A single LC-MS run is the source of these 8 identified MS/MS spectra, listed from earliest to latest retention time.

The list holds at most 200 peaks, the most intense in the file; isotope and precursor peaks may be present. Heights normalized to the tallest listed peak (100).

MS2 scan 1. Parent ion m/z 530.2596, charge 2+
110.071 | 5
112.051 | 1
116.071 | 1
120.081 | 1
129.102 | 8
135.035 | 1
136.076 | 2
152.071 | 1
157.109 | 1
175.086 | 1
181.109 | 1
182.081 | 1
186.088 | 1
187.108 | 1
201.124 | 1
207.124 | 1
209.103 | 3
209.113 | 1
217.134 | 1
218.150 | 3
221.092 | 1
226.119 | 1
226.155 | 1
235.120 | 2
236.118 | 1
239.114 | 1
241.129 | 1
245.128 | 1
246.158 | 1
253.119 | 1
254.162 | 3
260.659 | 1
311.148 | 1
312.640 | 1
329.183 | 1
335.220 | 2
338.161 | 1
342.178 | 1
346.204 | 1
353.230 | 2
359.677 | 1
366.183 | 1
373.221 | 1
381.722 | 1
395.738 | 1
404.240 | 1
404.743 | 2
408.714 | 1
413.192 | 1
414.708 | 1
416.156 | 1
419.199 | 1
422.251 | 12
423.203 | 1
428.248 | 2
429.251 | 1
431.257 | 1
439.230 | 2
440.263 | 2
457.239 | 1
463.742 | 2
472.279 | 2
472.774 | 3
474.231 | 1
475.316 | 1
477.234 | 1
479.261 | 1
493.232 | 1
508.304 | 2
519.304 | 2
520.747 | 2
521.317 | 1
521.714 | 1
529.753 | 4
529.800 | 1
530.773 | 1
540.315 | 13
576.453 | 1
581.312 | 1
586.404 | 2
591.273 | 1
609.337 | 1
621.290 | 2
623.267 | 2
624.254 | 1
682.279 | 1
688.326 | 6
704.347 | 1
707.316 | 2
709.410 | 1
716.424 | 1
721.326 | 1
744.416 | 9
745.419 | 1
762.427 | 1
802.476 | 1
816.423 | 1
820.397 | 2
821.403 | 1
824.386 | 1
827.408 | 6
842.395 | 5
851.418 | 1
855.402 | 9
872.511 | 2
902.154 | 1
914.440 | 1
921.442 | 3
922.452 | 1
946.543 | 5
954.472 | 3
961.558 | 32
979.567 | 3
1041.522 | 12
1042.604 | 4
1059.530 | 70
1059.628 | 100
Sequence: HAFHQPHVS - probable
Mods: none; Elemental formula: C48H66N16O12; Precursor mass error: +0.0 ppm; Cleavages seen: 7 of 8
Fragment annotation: 110.071 = immonium H; 120.081 = immonium F; 181.109 = a2; 187.108 = y2-18; 209.103 = b2; 311.148 = b5^2+; 338.161 = b3-18; 342.178 = y3; 359.677 = b6^2+; 419.199 = b7-18^2+; 439.230 = y4; 493.232 = b4; 621.290 = b5; 704.347 = y6; 827.408 = a7; 851.418 = y7; 855.402 = b7; 954.472 = b8

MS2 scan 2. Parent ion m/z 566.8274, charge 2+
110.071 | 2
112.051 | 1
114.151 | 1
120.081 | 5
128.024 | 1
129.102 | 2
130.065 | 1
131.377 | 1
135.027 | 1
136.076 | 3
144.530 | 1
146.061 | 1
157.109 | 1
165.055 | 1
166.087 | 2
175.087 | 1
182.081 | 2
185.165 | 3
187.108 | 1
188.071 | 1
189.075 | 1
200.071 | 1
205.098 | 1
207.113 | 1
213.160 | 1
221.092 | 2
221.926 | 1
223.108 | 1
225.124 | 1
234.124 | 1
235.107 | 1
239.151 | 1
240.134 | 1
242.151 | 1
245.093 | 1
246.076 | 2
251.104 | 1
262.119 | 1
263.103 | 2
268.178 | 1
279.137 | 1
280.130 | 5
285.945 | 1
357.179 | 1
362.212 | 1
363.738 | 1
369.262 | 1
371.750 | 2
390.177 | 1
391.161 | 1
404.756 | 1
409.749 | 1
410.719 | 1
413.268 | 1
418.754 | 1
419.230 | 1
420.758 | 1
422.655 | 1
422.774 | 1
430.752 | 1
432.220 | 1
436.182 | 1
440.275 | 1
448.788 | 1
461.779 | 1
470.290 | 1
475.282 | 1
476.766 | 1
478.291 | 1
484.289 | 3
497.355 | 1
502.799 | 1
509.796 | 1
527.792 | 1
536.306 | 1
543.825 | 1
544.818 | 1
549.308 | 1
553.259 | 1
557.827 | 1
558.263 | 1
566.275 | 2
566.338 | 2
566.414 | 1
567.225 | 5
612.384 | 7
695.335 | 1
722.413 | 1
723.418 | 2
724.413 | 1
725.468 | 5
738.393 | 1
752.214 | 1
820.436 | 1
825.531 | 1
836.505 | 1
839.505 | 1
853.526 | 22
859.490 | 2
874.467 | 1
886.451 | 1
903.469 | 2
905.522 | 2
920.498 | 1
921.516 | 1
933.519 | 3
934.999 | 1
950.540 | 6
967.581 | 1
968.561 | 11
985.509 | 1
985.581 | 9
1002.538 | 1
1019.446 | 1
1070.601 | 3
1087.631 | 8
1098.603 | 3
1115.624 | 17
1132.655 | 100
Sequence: LVRKDLQNF - confident
Mods: none; Elemental formula: C51H85N15O14; Precursor mass error: +0.2 ppm; Cleavages seen: 7 of 8
Fragment annotation: 120.081 = immonium F; 166.087 = y1; 185.165 = a2; 213.160 = b2; 262.119 = y2-18; 263.103 = y2-17; 280.130 = y2; 357.179 = DLQ internal; 369.262 = b3; 390.177 = y3-18; 391.161 = y3-17; 418.754 = b7-17^2+; 475.282 = b8-18^2+; 484.289 = b8^2+; 497.355 = b4; 557.827 = parent-18^2+; 612.384 = b5; 725.468 = b6; 825.531 = a7; 836.505 = b7-17; 853.526 = b7; 903.469 = y7-17; 920.498 = y7; 950.540 = b8-17; 1002.538 = y8-17; 1132.655 = parent

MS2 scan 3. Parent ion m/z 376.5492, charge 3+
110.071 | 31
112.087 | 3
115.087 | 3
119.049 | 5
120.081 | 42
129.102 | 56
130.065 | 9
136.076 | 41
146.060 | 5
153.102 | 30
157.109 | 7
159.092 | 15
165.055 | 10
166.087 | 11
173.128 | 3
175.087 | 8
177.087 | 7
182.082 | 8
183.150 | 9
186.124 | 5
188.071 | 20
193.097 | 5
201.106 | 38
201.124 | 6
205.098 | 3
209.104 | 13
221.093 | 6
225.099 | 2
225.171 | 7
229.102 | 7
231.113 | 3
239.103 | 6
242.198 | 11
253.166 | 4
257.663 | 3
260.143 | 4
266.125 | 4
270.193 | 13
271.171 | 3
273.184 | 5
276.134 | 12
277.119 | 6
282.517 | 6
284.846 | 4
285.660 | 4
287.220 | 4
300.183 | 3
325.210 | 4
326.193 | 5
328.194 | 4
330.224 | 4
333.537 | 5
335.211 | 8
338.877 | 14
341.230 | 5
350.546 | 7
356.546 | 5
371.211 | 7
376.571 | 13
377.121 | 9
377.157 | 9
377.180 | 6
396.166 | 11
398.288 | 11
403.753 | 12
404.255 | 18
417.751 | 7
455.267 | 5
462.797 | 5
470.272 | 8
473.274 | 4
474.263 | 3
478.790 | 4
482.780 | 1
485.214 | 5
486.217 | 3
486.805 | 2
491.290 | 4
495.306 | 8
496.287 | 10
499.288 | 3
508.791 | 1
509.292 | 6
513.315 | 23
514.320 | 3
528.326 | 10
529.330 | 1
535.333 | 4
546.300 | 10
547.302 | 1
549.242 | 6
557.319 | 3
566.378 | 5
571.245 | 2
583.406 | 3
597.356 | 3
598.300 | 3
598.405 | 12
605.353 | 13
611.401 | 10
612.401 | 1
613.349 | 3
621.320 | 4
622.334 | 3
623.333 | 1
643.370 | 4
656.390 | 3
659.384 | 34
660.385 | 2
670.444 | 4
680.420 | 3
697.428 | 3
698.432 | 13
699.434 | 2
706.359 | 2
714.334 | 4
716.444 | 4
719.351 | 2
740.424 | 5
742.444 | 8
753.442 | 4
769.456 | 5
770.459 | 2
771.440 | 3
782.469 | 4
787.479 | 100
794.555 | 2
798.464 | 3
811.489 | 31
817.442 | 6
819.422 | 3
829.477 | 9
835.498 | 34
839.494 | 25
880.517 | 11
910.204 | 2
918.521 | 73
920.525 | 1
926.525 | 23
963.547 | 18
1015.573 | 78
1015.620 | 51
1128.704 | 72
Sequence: RIKDLAHQF - probable
Mods: none; Elemental formula: C51H82N16O13; Precursor mass error: +0.9 ppm; Cleavages seen: 5 of 8
Fragment annotation: 110.071 = immonium H; 112.087 = immonium R-17; 120.081 = immonium F; 166.087 = y1; 242.198 = a2; 253.166 = b2-17; 270.193 = b2; 276.134 = y2-18; 277.119 = y2-17; 398.288 = b3; 417.751 = b7^2+; 485.214 = y4-17; 486.217 = y4-17 isotope; 495.306 = b4-18; 496.287 = b4-17; 513.315 = b4; 514.320 = b4 isotope; 598.300 = y5-17

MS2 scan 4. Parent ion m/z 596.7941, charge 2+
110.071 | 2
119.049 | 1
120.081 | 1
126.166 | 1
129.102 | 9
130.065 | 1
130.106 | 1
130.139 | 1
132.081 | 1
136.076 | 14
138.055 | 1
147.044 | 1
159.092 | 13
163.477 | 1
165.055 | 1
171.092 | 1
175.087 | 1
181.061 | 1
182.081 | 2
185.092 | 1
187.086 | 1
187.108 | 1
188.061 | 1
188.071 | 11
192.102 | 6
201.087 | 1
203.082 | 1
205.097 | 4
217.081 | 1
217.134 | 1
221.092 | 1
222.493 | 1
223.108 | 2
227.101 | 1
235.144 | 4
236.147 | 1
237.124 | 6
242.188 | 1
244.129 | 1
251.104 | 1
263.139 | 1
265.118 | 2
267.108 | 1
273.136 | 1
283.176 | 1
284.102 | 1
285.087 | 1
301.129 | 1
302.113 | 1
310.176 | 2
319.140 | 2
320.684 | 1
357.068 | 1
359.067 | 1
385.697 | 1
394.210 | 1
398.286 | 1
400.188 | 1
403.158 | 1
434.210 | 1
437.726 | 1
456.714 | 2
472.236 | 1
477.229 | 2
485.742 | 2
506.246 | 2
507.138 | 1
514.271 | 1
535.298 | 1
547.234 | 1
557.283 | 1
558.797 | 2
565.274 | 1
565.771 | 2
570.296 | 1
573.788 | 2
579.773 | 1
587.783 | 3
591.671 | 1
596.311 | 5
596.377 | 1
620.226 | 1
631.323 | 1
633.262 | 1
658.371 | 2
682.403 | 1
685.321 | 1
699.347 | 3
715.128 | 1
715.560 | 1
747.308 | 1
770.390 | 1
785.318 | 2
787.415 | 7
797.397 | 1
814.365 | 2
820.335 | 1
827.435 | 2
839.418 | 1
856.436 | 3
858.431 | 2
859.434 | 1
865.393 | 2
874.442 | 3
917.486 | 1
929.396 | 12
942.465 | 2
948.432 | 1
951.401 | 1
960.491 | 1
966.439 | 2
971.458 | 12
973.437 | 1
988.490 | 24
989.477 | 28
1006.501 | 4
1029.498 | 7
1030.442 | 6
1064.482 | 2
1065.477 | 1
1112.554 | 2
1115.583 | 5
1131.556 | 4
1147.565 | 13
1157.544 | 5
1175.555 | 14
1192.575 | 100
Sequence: KLREMESNW - confident
Mods: none; Elemental formula: C51H81N15O16S; Precursor mass error: +2.5 ppm; Cleavages seen: 7 of 8
Fragment annotation: 159.092 = immonium W; 187.086 = y1-18; 205.097 = y1; 242.188 = b2; 301.129 = y2-18; 302.113 = y2-17; 319.140 = y2; 320.684 = b5-18^2+; 385.697 = b6-17^2+; 394.210 = b6^2+; 398.286 = b3; 437.726 = b7^2+; 485.742 = b8-18^2+; 587.783 = parent-18^2+; 658.371 = b5; 770.390 = b6-17; 787.415 = b6; 856.436 = b7-18; 874.442 = b7; 951.401 = y7; 960.491 = a8; 971.458 = b8-17; 988.490 = b8; 1064.482 = y8; 1065.477 = y8 isotope; 1192.575 = parent
Looks chimeric with: YTDEDM[Oxidation]LKY/2 at m/z 597.26, with 182.081 = y1; 265.118 = b2; 310.176 = y2; 570.296 = y4; 685.321 = y5; 814.365 = y6; 929.396 = y7; 1030.442 = y8

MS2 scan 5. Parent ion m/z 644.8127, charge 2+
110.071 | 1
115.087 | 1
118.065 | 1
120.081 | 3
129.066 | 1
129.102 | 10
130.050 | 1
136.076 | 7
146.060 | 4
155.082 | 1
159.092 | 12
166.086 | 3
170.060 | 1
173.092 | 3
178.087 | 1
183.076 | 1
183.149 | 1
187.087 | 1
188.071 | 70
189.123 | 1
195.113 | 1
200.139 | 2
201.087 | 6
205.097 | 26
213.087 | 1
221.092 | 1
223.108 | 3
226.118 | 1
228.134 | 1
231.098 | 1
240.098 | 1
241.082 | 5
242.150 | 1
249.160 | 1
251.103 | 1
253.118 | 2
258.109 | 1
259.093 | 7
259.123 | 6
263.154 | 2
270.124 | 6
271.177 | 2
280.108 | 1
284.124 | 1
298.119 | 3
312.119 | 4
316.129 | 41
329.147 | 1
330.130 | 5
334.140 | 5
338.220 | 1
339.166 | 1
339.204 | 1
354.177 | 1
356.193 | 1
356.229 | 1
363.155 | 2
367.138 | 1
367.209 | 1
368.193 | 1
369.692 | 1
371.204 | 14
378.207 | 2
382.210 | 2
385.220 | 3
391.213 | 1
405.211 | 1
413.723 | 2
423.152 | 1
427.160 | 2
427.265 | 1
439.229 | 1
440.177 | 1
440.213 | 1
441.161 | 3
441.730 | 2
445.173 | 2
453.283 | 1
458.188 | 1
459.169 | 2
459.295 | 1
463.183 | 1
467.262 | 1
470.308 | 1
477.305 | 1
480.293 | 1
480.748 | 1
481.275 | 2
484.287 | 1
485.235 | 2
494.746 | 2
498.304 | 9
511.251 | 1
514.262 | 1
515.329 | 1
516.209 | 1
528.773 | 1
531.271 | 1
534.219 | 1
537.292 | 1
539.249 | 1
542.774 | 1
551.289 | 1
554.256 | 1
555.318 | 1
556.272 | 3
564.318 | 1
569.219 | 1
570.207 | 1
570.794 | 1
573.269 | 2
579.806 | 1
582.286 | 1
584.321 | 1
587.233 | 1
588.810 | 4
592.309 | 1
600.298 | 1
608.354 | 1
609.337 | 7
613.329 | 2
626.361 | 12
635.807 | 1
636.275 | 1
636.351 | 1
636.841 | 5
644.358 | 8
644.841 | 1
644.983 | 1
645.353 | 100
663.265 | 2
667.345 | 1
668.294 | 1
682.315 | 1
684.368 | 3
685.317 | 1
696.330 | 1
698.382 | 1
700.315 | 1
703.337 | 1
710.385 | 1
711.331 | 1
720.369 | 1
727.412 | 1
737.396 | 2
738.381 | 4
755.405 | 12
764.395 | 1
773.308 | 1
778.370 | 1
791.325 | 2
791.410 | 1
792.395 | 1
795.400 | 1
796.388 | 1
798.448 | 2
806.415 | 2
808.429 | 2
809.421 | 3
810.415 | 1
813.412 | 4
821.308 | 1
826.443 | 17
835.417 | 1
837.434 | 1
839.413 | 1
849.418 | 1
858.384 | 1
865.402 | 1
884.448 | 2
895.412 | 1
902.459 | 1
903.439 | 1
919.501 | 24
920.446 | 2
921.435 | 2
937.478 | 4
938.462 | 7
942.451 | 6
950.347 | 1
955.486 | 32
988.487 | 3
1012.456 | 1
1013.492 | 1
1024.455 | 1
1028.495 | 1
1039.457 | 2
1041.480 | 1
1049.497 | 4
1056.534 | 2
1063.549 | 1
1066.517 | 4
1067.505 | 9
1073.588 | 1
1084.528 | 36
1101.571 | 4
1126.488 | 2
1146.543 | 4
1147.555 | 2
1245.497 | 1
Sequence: AAKNLQEAEEW - confident
Mods: none; Elemental formula: C56H85N15O20; Precursor mass error: +1.0 ppm; Cleavages seen: 9 of 10
Fragment annotation: 115.087 = a2; 159.092 = immonium W; 173.092 = EA-28 internal; 183.076 = EA-18 internal; 187.087 = y1-18; 200.139 = AK internal; 201.087 = EA internal; 205.097 = y1; 228.134 = NL internal; 231.098 = EE-28 internal; 240.098 = QE-18 internal; 241.082 = EE-18 internal; 242.150 = LQ internal; 258.109 = QE internal; 259.093 = EE internal; 271.177 = b3; 312.119 = EAE-18 internal; 316.129 = y2-18; 329.147 = QEA internal; 330.130 = EAE internal; 334.140 = y2; 356.193 = NLQ internal; 356.229 = KNL internal; 367.209 = b4-18; 368.193 = b4-17; 369.692 = b7-17^2+; 378.207 = b7^2+; 385.220 = b4; 405.211 = b8-17^2+; 413.723 = b8^2+; 427.265 = AKNL internal; 445.173 = y3-18; 458.188 = QEAE internal; 459.169 = EAEE internal; 463.183 = y3; 470.308 = a5; 480.293 = b5-18; 481.275 = b5-17; 484.287 = KNLQ internal; 485.235 = NLQE internal; 498.304 = b5; 516.209 = y4-18; 534.219 = y4; 608.354 = b6-18; 609.337 = b6-17; 626.361 = b6; 635.807 = parent-18^2+; 663.265 = y5; 727.412 = a7; 737.396 = b7-18; 738.381 = b7-17; 755.405 = b7; 773.308 = y6-18; 791.325 = y6; 798.448 = a8; 808.429 = b8-18; 809.421 = b8-17; 826.443 = b8; 937.478 = b9-18; 938.462 = b9-17; 955.486 = b9; 1056.534 = a10; 1066.517 = b10-18; 1067.505 = b10-17; 1084.528 = b10; 1146.543 = y9; 1147.555 = y9 isotope

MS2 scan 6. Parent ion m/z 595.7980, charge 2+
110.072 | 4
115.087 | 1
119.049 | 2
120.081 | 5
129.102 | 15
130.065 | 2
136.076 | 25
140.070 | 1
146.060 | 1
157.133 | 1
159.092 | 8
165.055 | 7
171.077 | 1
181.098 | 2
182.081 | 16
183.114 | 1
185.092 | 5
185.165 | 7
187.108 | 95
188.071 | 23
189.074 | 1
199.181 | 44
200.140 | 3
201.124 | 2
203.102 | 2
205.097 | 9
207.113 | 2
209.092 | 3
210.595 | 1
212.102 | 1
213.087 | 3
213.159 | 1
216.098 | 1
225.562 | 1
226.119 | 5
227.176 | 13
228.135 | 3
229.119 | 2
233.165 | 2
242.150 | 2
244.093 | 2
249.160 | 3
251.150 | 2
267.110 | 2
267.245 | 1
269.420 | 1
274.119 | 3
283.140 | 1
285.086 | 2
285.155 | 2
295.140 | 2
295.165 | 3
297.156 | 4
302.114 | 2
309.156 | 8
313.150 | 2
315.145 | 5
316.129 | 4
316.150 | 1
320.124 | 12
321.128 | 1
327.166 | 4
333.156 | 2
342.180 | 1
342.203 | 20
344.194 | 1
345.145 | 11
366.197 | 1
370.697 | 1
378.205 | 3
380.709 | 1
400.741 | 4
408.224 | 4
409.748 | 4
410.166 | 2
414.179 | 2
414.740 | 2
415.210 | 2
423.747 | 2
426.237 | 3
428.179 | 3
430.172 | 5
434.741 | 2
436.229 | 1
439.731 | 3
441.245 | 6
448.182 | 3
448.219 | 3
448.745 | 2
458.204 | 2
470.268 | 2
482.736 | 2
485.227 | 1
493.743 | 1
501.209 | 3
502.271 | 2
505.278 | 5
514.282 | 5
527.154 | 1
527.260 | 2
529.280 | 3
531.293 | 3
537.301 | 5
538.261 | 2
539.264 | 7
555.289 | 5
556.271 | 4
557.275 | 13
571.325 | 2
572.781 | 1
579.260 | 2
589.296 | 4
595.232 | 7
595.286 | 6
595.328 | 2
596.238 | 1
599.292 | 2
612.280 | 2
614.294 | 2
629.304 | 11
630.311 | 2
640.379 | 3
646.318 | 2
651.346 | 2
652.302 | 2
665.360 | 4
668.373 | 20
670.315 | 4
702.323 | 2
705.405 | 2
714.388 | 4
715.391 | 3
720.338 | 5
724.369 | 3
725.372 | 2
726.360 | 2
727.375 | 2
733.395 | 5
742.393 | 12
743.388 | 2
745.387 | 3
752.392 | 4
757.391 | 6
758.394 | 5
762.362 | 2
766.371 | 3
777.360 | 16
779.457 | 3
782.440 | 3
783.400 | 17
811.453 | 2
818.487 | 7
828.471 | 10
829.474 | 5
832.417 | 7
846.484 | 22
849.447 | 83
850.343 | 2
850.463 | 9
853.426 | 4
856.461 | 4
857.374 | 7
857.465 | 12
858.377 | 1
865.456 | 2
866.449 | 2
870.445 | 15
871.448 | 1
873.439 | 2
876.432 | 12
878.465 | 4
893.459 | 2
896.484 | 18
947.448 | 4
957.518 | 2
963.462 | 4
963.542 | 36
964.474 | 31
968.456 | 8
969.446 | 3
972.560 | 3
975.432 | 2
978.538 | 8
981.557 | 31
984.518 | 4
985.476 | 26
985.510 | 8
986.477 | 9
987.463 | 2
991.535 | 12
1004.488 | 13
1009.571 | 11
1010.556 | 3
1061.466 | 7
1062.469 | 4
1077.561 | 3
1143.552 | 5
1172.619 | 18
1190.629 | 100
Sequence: MPQTVYGVQPA - confident
Mods: none; Elemental formula: C53H83N13O16S; Precursor mass error: +1.1 ppm; Cleavages seen: 6 of 10
Fragment annotation: 136.076 = immonium Y; 187.108 = y2; 297.156 = y3-18; 458.204 = b4; 529.280 = a5; 539.264 = b5-18; 557.275 = b5; 702.323 = b6-18; 720.338 = b6; 733.395 = y7; 777.360 = b7; 876.432 = b8; 987.463 = b9-17; 1004.488 = b9
Looks chimeric with: LLDPSQKNLY/2 at m/z 595.83, with 182.081 = y1; 227.176 = b2; 295.165 = y2; 342.203 = b3; 537.301 = y4; 665.360 = y5; 752.392 = y6; 782.440 = b7; 849.447 = y7; 896.484 = b8; 964.474 = y8; 1009.571 = b9; 1077.561 = y9

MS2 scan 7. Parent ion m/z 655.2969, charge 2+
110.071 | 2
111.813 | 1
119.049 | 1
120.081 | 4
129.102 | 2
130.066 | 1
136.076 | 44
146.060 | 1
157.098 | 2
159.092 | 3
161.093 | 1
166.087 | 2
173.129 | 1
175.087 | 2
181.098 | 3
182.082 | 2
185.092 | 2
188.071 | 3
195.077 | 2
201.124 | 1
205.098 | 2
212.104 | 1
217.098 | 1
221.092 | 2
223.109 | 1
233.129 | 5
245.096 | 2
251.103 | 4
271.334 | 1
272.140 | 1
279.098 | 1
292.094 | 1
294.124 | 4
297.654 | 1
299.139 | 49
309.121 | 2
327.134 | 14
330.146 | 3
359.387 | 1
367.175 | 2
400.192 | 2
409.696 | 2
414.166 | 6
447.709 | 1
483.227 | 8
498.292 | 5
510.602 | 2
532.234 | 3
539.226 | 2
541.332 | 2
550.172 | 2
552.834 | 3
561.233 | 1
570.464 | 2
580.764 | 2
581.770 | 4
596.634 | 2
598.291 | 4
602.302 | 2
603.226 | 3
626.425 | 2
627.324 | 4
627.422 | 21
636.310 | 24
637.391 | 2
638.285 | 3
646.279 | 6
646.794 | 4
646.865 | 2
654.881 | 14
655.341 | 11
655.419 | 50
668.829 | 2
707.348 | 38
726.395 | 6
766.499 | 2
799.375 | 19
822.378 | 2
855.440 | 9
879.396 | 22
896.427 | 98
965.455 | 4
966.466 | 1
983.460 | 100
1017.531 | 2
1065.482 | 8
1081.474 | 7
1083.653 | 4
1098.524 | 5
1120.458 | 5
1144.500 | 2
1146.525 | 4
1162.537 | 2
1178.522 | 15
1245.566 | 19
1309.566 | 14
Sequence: YYSPYGQREF - confident
Mods: none; Elemental formula: C62H80N14O18; Precursor mass error: +1.3 ppm; Cleavages seen: 6 of 9
Fragment annotation: 120.081 = immonium F; 136.076 = immonium Y; 157.098 = SP-28 internal; 166.087 = y1; 185.092 = SP internal; 221.092 = YG internal; 223.109 = YS-28 internal; 251.103 = YS internal; 299.139 = a2; 309.121 = b2-18; 327.134 = b2; 400.192 = y6^2+; 414.166 = b3; 483.227 = y8-18^2+; 602.302 = PYGQR internal; 636.310 = y5; 799.375 = y6; 879.396 = y7-17; 896.427 = y7; 965.455 = y8-18; 966.466 = y8-18 isotope; 983.460 = y8; 1144.500 = b9; 1146.525 = y9

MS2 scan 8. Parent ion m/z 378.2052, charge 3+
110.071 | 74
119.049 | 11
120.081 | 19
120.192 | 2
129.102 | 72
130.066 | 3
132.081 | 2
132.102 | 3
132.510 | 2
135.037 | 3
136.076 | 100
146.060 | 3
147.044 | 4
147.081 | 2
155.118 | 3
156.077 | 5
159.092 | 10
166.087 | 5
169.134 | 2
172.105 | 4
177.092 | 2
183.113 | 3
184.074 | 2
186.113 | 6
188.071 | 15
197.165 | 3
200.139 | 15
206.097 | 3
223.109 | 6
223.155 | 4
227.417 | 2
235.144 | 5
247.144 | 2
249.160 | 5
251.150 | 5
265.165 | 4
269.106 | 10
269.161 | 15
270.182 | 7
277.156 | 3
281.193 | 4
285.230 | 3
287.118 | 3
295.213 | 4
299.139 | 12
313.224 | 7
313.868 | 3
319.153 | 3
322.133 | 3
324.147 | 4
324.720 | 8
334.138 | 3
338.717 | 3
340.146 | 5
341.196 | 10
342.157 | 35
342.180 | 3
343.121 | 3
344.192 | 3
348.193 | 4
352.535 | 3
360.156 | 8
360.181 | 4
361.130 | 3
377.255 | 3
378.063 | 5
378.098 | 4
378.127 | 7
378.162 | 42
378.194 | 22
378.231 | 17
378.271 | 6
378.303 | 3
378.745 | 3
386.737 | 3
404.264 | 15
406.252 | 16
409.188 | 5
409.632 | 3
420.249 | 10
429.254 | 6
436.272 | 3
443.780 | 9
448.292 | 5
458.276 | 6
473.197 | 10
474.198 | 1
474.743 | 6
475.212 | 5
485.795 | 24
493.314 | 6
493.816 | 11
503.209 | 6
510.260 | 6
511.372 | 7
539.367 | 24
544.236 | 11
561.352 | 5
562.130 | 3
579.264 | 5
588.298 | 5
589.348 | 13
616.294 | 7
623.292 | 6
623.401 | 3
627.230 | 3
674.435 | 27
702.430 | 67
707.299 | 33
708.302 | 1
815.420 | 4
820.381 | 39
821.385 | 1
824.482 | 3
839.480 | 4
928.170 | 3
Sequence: LAKIYAMHW - confident
Mods: none; Elemental formula: C55H81N13O11S; Precursor mass error: +3.4 ppm; Cleavages seen: 7 of 8
Fragment annotation: 110.071 = immonium H; 136.076 = immonium Y; 159.092 = immonium W; 285.230 = a3; 295.213 = b3-18; 313.224 = b3; 324.147 = y2-18; 340.146 = AMH internal; 342.157 = y2; 348.193 = IYA internal; 473.197 = y3; 474.198 = y3 isotope; 474.743 = y7^2+; 503.209 = YAMH internal; 510.260 = y8^2+; 544.236 = y4; 707.299 = y5; 708.302 = y5 isotope; 820.381 = y6; 821.385 = y6 isotope

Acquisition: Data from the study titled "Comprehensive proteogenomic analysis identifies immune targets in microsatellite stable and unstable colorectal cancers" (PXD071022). The sample was taken from Homo sapiens. Sample conditions: material: primary tumor tissue (colon); clinical group: colorectal adenocarcinoma; extract: HLA class I peptides (W6/32 immunoprecipitation). Enzyme field: none; sample not digested. Recorded on Orbitrap Ascend.